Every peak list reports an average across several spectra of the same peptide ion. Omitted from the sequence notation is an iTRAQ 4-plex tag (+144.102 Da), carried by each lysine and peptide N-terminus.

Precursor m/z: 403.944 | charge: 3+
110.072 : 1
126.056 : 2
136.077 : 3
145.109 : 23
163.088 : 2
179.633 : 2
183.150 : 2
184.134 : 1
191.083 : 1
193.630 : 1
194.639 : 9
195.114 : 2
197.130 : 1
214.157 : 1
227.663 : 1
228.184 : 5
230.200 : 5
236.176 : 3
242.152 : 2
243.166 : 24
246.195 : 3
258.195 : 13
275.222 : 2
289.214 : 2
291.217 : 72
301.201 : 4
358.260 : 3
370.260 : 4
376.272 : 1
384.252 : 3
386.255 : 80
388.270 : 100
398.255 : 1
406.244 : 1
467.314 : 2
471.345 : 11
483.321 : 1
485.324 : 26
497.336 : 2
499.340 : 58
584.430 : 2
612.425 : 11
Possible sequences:
#1 IQILLPPK: confident, 99%
Modified residues: only the fixed ones | Calculated mass: 1208.8100 Da | Backbone bonds with an ion: 7 of 7 | Order taken from the database: none
Ions assigned: y1+ (291.217), y2+ (388.270), y2++ (194.639), y3+ (485.324), y3++ (243.166), b1+ (258.195), b2+ (386.255), b3+ (499.340), b4+ (612.425), y2-H2O+ (370.260), y3-H2O+ (467.314), a1+ (230.200), a2+ (358.260), a3+ (471.345), a4+ (584.430), internal-PP (195.114), internal-QI-CO (214.157), internal-QI (242.152), cleaved tag (145.109)

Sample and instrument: Sample species: Plasmodium falciparum. For these spectra the fragmentation method was HCD.